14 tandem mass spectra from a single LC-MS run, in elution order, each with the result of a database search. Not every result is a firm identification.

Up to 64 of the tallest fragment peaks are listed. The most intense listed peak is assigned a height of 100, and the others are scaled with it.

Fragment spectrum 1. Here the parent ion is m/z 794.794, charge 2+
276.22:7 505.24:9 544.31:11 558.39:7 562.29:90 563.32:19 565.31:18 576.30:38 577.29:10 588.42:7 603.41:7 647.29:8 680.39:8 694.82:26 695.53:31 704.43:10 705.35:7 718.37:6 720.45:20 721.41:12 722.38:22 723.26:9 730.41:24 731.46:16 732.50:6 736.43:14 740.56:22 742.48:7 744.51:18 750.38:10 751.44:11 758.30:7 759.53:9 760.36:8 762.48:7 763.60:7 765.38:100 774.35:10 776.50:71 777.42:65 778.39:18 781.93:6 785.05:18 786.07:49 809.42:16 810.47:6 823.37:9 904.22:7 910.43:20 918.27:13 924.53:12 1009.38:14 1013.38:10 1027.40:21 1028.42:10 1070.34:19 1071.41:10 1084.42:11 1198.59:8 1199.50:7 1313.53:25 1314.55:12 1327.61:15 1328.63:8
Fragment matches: y5 (562.29); y6 (722.38); y7 (809.42); y8 (910.43); y9 (1070.34); y10 (1198.59); y11 (1313.53); y12++ (744.51); b2 (276.22); b8 (1027.40); y5-H2O (544.31); b8-H2O (1009.38); parent-H2O++ (786.07); y5 iso1 (563.32); y6 iso1 (723.26); y7 iso1 (810.47); b8 iso1 (1028.42); y9 iso1 (1071.41); y11 iso1 (1314.55)
Ranking: {"TC[Propionamide]DQC[Carbamidomethyl]TSC[Carbamidomethyl]PGTC[Carbamidomethyl]K": "90%"}

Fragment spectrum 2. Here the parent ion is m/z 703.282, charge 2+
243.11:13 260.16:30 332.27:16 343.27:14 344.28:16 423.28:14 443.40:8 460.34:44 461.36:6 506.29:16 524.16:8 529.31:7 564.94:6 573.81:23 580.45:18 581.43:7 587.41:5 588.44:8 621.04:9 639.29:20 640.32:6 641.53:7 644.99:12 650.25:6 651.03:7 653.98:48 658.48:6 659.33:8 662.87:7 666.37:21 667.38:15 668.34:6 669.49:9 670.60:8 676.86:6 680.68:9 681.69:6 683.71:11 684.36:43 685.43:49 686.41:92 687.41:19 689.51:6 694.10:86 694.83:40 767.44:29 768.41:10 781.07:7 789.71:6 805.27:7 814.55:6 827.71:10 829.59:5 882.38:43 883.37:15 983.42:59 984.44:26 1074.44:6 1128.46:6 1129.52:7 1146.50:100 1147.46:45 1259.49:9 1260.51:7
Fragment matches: y3 (332.27); y5 (666.37); y6 (767.44); y7 (882.38); y8 (983.42); y9 (1146.50); y9++ (573.81); y10++ (653.98); b2 (260.16); b3 (423.28); b4 (524.16); b5 (639.29); b8 (1074.44); b10 (1259.49); y9-H2O (1128.46); y9-NH3 (1129.52); y10-H2O++ (644.99); b2-NH3 (243.11); y4 or b4-H2O (506.29); parent-H2O++ (694.10); b5 iso1 (640.32); y6 iso1 (768.41); y7 iso1 (883.37); y8 iso1 (984.44); y9 iso1 (1147.46); b10 iso1 (1260.51)
Ranking: {"VC[Carbamidomethyl]YTDTC[Carbamidomethyl]C[Propionamide]GQK": "90%"}

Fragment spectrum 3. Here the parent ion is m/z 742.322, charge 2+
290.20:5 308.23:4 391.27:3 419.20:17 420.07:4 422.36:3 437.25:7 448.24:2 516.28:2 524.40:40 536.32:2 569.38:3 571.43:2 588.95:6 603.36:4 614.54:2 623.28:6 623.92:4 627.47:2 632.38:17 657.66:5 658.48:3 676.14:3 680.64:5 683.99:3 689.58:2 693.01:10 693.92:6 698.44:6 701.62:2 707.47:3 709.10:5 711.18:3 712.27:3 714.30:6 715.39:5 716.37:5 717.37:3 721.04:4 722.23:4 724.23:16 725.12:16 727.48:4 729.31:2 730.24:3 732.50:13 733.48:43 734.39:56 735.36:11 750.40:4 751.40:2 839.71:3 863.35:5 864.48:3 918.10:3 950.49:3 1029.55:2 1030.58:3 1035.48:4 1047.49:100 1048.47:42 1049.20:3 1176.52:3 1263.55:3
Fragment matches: y3 (422.36); y4 (536.32); y6 (734.39); y7 (863.35); y8 (950.49); y9 (1047.49); y9++ (524.40); y10 (1176.52); y11 (1263.55); y11++ (632.38); b3 (308.23); b4 (437.25); b7 (750.40); y6-H2O (716.37); y9-H2O (1029.55); b3-H2O (290.20); b4-H2O (419.20); b5-H2O (516.28); b6-H2O (603.36); b7-H2O (732.50); parent-H2O++ (733.48); b4-H2O iso1 (420.07); y6 iso1 (735.36); b7 iso1 (751.40); y7 iso1 (864.48); y9 iso1 (1048.47)
Ranking: {"GYSEPSEPTNTC[Propionamide]K": "70%"}

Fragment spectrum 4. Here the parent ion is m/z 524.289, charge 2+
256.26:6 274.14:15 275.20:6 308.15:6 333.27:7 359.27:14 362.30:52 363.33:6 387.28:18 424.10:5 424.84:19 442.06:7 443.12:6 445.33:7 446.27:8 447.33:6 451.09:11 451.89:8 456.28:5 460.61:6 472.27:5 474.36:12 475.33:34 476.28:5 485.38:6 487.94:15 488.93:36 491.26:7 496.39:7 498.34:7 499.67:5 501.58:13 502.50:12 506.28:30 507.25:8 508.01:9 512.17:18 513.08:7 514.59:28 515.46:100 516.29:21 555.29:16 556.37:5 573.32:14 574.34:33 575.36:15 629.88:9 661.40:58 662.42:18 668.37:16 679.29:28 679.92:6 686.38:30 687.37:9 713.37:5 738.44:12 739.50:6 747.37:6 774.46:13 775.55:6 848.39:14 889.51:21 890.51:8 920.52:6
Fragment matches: y2 (275.20); y3 (362.30); y4 (475.33); y5 (574.34); y6 (661.40); y7 (774.46); y8 (889.51); y8++ (445.33); y9++ (488.93); b3 (274.14); b4 (387.28); b5 (474.36); b6 (573.32); b7 (686.38); b3-H2O (256.26); b5-H2O (456.28); b6-H2O (555.29); b7-H2O (668.37); a4 (359.27); a5 (446.27); parent-H2O++ (515.46); y3 iso1 (363.33); y4 iso1 (476.28); y5 iso1 (575.36); y6 iso1 (662.42); b7 iso1 (687.37); y7 iso1 (775.55); y8 iso1 (890.51)
Ranking: {"ASN[Deamidated]LSVISQK": "99%"}

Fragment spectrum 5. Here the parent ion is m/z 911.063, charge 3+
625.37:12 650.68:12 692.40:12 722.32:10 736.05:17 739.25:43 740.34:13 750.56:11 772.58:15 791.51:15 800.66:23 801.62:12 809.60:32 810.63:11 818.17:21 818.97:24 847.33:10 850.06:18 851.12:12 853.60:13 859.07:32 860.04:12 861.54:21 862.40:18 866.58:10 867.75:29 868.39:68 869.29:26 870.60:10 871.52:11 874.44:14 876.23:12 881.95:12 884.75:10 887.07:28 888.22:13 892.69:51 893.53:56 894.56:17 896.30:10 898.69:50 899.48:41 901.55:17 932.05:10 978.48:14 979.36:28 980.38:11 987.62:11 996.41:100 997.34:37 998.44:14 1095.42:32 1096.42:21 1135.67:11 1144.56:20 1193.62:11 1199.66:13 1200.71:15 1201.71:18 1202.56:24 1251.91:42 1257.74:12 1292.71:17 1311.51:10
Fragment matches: y5 (625.37); y21++ (1202.56); y22++ (1251.91); b8 (874.44); b16++ (867.75); b17++ (932.05); b18++ (996.41); b20++ (1135.67); b22++ (1257.74); y8-H2O (979.36); b16-H2O++ (859.07); y8-H2O iso1 (980.38)
Ranking: {"EVVDSSEQDKNSTSEVQEN[Deamidated]YEDAK": "45%", "EVVDSSEQDKNSTSEVQENYEDAK picked at isotope +1": "25%", "EVVDSSEQDKN[Deamidated]STSEVQENYEDAK": "20%", "EVVDSSEQ[Deamidated]DKNSTSEVQENYEDAK": "5%"}

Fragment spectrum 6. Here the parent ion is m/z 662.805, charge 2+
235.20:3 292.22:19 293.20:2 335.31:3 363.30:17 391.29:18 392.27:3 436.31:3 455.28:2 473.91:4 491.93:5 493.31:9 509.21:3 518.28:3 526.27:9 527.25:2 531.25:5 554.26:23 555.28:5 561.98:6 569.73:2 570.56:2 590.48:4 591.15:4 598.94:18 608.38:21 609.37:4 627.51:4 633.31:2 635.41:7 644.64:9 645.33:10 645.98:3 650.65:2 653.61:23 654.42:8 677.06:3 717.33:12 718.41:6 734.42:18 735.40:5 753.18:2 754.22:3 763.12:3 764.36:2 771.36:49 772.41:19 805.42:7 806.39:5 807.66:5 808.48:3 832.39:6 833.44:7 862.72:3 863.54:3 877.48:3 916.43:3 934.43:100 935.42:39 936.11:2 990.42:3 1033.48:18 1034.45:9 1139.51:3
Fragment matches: -
Ranking: unassigned

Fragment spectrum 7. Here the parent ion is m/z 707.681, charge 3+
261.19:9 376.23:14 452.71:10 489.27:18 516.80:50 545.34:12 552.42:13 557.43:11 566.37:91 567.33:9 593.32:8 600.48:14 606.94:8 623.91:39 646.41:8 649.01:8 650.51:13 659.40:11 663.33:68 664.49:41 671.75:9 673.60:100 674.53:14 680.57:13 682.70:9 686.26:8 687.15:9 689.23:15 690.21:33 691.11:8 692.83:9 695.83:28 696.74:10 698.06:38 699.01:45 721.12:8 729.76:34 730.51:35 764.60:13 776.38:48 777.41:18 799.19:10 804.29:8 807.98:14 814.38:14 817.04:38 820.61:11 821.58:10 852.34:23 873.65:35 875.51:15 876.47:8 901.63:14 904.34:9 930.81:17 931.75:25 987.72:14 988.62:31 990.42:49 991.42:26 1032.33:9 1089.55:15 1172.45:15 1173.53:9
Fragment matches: y2 (261.19); y3 (376.23); y4 (489.27); y5 (663.33); y7 (875.51); y8 (990.42); y9 (1089.55); y9++ (545.34); y15++ (901.63); b7 (904.34); b7++ (452.71); b8++ (516.80); b9++ (566.37); b10++ (623.91); b12++ (729.76); b13++ (817.04); b14++ (873.65); b15++ (930.81); y10-H2O++ (600.48); b9-H2O++ (557.43); b12-H2O++ (721.12); b13-H2O++ (807.98); y11++ or b11++ (673.60); y6 or b6 (776.38); y8 iso1 (991.42)
Ranking: {"YRPTEEQQVDVLC[Propionamide]IDNK": "90%"}

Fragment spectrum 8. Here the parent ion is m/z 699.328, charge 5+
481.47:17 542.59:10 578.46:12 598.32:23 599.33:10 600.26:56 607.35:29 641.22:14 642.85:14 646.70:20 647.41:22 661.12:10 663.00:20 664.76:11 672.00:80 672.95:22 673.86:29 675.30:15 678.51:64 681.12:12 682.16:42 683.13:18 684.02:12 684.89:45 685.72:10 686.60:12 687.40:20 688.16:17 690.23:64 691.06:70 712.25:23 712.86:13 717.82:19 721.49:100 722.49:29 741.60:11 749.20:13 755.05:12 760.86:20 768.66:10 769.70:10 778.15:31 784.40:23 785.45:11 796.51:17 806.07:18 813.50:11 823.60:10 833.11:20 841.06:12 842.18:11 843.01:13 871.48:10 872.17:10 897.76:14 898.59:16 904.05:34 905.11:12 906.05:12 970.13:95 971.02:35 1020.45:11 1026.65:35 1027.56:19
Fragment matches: y12++ (672.00); y13++ (721.49); y14++ (778.15); y25+++ (904.05); b6 (784.40); b15++ (841.06); b17++ (970.13); b18++ (1026.65); b18+++ (684.89); b6 iso1 (785.45)
Ranking: {"KNNYYTPPSKEN[Deamidated]GGEEEIVEESDHVDGSLVR": "60%", "KNN[Deamidated]YYTPPSKENGGEEEIVEESDHVDGSLVR": "5%", "KN[Deamidated]NYYTPPSKENGGEEEIVEESDHVDGSLVR": "5%"}

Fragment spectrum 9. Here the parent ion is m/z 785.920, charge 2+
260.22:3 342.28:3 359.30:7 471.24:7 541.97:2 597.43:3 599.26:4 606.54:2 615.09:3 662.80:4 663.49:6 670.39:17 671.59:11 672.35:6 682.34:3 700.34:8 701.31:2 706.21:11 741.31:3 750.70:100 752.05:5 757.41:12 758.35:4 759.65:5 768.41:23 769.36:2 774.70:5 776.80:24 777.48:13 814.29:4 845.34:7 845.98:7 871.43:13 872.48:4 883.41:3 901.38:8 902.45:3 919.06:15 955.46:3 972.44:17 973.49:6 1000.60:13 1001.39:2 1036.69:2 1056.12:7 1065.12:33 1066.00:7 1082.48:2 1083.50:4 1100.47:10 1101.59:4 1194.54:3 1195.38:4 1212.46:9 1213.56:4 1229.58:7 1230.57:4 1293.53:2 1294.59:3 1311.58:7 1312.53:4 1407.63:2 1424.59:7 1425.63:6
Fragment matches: -
Ranking: no reliable match

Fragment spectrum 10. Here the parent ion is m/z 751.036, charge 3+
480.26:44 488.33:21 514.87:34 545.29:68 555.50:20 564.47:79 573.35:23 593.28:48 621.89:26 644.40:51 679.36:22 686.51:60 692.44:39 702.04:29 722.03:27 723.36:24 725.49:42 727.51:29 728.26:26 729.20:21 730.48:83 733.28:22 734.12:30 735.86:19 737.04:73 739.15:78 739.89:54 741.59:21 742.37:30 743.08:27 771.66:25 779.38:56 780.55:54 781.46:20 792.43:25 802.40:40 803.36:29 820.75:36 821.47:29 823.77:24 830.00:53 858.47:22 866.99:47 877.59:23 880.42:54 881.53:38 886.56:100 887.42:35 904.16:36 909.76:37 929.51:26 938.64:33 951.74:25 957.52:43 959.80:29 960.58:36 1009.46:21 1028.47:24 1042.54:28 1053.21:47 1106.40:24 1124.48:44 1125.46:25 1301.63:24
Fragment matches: y4 (480.26); y5 (593.28); y6 (692.44); y7 (779.38); y8 (880.42); y9 (1009.46); y10 (1124.48); y13++ (725.49); b6 (802.40); b8 (1028.47); b8++ (514.87); b9++ (564.47); b10++ (621.89); b11++ (686.51); b12++ (737.04); b14++ (830.00); b15++ (886.56); b16++ (959.80); b18++ (1053.21); b15-H2O++ (877.59); y8 iso1 (881.53); y10 iso1 (1125.46)
Ranking: {"LLHTYC[Propionamide]PEVDETSVIFGEK": "60%"}

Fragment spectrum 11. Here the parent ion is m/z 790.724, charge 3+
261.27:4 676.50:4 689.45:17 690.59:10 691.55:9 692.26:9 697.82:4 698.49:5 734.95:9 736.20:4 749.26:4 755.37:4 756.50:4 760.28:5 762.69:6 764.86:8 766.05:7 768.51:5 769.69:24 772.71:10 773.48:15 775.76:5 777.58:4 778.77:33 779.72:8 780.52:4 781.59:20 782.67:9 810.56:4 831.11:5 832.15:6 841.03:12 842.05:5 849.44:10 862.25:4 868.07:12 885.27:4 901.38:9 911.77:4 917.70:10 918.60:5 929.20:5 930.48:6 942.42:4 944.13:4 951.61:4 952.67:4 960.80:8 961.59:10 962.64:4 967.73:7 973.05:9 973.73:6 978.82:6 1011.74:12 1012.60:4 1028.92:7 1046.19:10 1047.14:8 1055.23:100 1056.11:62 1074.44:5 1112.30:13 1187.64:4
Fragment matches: y6 (689.45); y8 (951.61); y13++ (810.56); y14++ (868.07); y15++ (917.70); y16++ (960.80); y17++ (1011.74); y18++ (1055.23); b2 (261.27); b14++ (841.03); b19++ (1112.30); y6 iso1 (690.59)
Ranking: {"FLSTSVDYFKDDYVSENVLK picked at isotope +1": "99%"}

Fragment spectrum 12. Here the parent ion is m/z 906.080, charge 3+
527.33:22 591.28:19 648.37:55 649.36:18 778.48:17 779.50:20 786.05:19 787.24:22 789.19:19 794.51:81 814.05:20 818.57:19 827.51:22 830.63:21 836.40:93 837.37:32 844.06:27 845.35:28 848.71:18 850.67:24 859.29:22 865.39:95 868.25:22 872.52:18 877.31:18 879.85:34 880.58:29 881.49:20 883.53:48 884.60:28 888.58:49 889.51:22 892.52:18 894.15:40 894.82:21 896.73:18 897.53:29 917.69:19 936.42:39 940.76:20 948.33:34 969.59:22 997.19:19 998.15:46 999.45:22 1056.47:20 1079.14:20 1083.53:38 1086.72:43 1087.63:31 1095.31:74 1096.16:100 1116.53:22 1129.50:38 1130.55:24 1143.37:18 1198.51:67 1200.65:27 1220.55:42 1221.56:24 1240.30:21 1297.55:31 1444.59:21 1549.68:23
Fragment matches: y5 (591.28); y6 (648.37); y7 (779.50); y8 (836.40); y9 (999.45); y10 (1056.47); y14++ (787.24); y19++ (1095.31); b4 (527.33); b7 (897.53); b14++ (859.29); b16++ (969.59); y14-H2O++ (778.48); b14-H2O++ (850.67); y6 iso1 (649.36); y8 iso1 (837.37)
Ranking: {"LWNLPC[Propionamide]VFVC[Carbamidomethyl]ENNGYGMGTSVER": "35%"}

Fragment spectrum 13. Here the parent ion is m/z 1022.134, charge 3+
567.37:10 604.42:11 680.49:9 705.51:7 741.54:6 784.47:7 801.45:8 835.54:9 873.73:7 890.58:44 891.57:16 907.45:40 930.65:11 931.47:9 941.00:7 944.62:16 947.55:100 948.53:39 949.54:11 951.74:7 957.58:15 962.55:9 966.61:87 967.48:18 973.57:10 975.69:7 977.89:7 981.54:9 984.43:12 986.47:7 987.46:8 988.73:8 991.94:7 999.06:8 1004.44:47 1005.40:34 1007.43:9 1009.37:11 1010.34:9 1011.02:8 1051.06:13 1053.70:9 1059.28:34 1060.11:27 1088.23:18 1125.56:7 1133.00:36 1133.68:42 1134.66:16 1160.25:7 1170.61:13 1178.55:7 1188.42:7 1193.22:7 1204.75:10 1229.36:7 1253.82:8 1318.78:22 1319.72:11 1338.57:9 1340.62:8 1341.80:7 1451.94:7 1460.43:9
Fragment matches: y5 (680.49); y7 (890.58); y8 (947.55); y9 (1133.68); y9++ (567.37); y10 (1204.75); y11 (1318.78); y12++ (741.54); y15++ (944.62); y17++ (1059.28); y18++ (1133.00); b7 (801.45); b11 (1340.62); b16++ (966.61); b18++ (1088.23); b20++ (1193.22); b22++ (1338.57); b7-NH3 (784.47); b16-H2O++ (957.58); y7 iso1 (891.57); y9 iso1 (1134.66); y11 iso1 (1319.72); b11 iso1 (1341.80)
Ranking: {"VSEIENEFNN[Deamidated]YDQYNAWGPIYQEIK": "40%", "VSEIEN[Deamidated]EFNNYDQYNAWGPIYQEIK": "25%", "VSEIENEFN[Deamidated]NYDQYNAWGPIYQEIK": "25%"}

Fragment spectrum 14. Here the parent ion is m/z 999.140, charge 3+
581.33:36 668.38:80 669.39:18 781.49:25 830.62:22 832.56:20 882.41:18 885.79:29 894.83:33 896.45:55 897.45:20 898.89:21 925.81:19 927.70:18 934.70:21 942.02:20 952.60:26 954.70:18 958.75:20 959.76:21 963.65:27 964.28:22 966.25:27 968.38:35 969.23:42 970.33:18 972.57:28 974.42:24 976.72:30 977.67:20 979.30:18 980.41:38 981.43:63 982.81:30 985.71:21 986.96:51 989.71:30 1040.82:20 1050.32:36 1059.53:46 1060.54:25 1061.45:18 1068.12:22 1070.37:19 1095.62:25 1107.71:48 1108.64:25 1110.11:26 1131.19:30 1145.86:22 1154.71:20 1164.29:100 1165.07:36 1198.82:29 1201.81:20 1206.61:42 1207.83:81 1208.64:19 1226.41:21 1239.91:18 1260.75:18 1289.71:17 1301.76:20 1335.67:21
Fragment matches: y4 (581.33); y5 (668.38); y6 (781.49); y7 (896.45); y8 (1059.53); y9 (1206.61); y10 (1335.67); y16++ (985.71); b11 (1301.76); b15++ (830.62); b17++ (968.38); b18++ (1050.32); b19++ (1107.71); b20++ (1164.29); b21++ (1207.83); b21-H2O++ (1198.82); y5 iso1 (669.39); y7 iso1 (897.45); y8 iso1 (1060.54)
Ranking: {"LDLGNVHYLYLTEGAEFYDISYQDR picked at isotope +1": "75%", "LDLGN[Deamidated]VHYLYLTEGAEFYDISYQDR": "10%"}

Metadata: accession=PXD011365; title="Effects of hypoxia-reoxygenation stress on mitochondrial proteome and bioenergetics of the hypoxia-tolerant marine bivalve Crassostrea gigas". Sample from Magallana gigas. Recorded for this sample: material: gill mitochondria; extract: phosphoprotein-enriched mitochondrial proteins. The protease used was trypsin. The data were collected using CID fragmentation. The fragment scans are low resolution (about ±0.5 m/z).